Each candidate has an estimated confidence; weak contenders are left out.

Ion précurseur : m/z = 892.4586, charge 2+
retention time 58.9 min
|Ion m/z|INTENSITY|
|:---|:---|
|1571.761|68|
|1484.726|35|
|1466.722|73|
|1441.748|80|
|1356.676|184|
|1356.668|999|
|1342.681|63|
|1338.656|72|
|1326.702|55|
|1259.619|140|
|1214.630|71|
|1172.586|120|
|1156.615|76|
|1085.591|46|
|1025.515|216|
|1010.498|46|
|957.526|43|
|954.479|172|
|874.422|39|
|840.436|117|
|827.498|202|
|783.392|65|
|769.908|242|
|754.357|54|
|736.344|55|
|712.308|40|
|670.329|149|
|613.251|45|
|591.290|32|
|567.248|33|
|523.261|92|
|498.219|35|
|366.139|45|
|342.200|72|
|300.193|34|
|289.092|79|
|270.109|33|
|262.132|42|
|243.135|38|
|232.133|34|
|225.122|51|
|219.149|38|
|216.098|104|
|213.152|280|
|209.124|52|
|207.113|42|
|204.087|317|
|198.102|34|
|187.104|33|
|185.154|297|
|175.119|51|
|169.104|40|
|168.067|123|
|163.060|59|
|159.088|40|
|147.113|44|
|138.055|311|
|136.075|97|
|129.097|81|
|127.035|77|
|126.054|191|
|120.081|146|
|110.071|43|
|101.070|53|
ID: LVSQPSFANGLFGGFSR (prob. 0.99)
Mods: none
Chemical formula: C82H122N22O23
Matched intensity: 38%
Bond coverage: 11 of 16
Observed mass: 1782.903 Da
Residues the ladder does not order: L1-V2, G10-L11, G13-S16
Ions assigned: y1 (175.119), y5 (523.261), y6 (670.329), y8 (840.436), y9 (954.479), y10 (1025.515), y11 (1172.586), y12 (1259.619), y13 (1356.668), y14 (1484.726), y15 (1571.761), b3 (300.193), y13-H2O (1338.656), y14-H2O (1466.722), Imm-Q (101.070), Imm-F (120.081)

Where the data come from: Digestion: trypsin.